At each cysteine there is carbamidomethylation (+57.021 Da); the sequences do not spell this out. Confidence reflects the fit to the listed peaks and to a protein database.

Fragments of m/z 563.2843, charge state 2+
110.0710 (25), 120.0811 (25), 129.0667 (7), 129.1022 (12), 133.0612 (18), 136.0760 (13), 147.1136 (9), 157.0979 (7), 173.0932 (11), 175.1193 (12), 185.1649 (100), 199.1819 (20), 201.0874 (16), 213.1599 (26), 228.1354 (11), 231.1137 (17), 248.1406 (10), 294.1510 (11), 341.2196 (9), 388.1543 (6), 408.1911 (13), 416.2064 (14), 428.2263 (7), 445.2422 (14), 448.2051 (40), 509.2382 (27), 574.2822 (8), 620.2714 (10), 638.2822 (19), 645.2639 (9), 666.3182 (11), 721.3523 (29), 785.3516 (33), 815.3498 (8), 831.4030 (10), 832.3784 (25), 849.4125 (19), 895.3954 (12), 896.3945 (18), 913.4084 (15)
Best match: LVQFETNM[+15.9949]K, firm, 99%
Modified residues: oxidation on M8 | Monoisotopic mass: 1124.5536 Da | Precursor error: +0.4 ppm | Intensity explained: 63% | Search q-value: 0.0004 | Protein match: Mitochondrial amidoxime reducing component 2 (MTARC2, Q969Z3) | Protein positions: 179-187 | Precursor neutral mass: 1124.554 Da | Residues whose order the peaks leave open: L1-V2
Assigned peaks:
F immonium 120.0811
y(1)-H2O 129.1022
y(1) 147.1136
a(2) 185.1649
b(2) 213.1599
int(VQ) 228.1354
y(2) 294.1510
b(3) 341.2196
y(3) 408.1911
y(4)-CH4SO 445.2422
y(7)-H2O++ 448.2051
y(4) 509.2382
y(5)-CH4SO 574.2822
y(5)-H2O 620.2714
y(5) 638.2822
y(6)-CH4SO 721.3523
y(6) 785.3516
y(7)-CH4SO 849.4125
y(7)-H2O 895.3954
y(7) 913.4084

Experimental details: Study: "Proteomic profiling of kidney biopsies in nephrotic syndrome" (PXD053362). The sample derives from Homo sapiens. The sample: material: laser-microdissected kidney biopsy tissue (FFPE); clinical group: idiopathic nephrotic syndrome. Proteins were digested with trypsin. Tandem mass spectra were obtained on Orbitrap Exploris 480 by means of HCD fragmentation.